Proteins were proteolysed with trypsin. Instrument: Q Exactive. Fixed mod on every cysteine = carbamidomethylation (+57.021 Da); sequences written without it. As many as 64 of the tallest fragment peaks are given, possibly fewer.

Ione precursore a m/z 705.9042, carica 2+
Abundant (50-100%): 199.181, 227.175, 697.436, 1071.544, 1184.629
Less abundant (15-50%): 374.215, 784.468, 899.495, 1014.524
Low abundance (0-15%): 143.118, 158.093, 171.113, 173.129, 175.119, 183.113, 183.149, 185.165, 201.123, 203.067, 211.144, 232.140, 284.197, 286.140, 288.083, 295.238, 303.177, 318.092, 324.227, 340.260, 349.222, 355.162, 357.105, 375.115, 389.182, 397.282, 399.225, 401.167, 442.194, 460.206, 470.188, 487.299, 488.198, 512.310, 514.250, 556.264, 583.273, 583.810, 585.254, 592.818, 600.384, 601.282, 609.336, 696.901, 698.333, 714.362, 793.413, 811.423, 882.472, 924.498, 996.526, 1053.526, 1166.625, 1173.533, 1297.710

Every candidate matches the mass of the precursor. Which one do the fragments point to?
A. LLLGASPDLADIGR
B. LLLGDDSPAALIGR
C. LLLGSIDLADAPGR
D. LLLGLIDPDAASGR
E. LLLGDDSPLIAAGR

Option: E; peptide: LLLGDDSPLIAAGR. Matched b and y ions: 10 for A, 19 for B, 10 for C, 10 for D and 22 for E.

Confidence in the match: 0.99
Fragment annotation:
  143.118 internal-LG-CO
  158.093 y1-NH3
  171.113 internal-LG
  175.119 y1
  183.149 internal-PL-CO
  199.181 a2
  203.067 internal-DS
  211.144 internal-PL
  227.175 b2
  232.140 y2
  284.197 internal-LLG
  286.140 internal-LGD
  288.083 internal-GDD
  303.177 y3
  318.092 internal-DDS
  324.227 internal-PLI
  340.260 b3
  349.222 y7²⁺
  374.215 y4
  375.115 internal-GDDS
  397.282 b4
  399.225 internal-LLGD
  401.167 internal-LGDD
  487.299 y5
  512.310 b5
  583.810 y12-H2O²⁺
  592.818 y12²⁺
  600.384 y6
  696.901 prec-H2O²⁺
  697.436 y7
  714.362 b7
  784.468 y8
  793.413 b8-H2O
  811.423 b8
  882.472 y9-NH3
  899.495 y9
  924.498 b9
  1014.524 y10
  1053.526 y11-H2O
  1071.544 y11
  1166.625 y12-H2O
  1184.629 y12
  1297.710 y13